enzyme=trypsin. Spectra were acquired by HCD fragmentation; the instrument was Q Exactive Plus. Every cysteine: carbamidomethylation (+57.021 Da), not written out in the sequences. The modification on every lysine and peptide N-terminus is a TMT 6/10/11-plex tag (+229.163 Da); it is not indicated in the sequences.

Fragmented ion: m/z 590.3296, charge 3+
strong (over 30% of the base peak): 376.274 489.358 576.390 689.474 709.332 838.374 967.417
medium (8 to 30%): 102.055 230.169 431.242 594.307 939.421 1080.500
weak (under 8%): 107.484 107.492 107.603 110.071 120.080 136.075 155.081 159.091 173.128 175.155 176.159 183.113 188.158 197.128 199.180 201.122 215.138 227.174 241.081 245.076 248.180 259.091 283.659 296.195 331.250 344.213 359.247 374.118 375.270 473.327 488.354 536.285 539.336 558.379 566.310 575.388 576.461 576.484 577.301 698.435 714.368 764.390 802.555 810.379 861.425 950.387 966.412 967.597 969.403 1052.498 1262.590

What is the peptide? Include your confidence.
1) NSYDEEIISLK [0.99]

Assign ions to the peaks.
imm E 102.055
imm Y 136.075
internal-IS-28 173.128
internal-IS-18 183.113
internal-II-28 199.180
internal-IS 201.122
internal-II 227.174
cleaved tag 230.169
internal-EE-18 241.081
internal-DE 245.076
internal-EE 259.091
b1 344.213
y1-17 359.247
internal-DEE 374.118
y1 376.274
b2 431.242
y2 489.358
y3-18 558.379
a3 566.310
y3 576.390
b3 594.307
y4 689.474
b4 709.332
y5 802.555
a5 810.379
b5 838.374
a6 939.421
b6-17 950.387
b6 967.417
b7 1080.500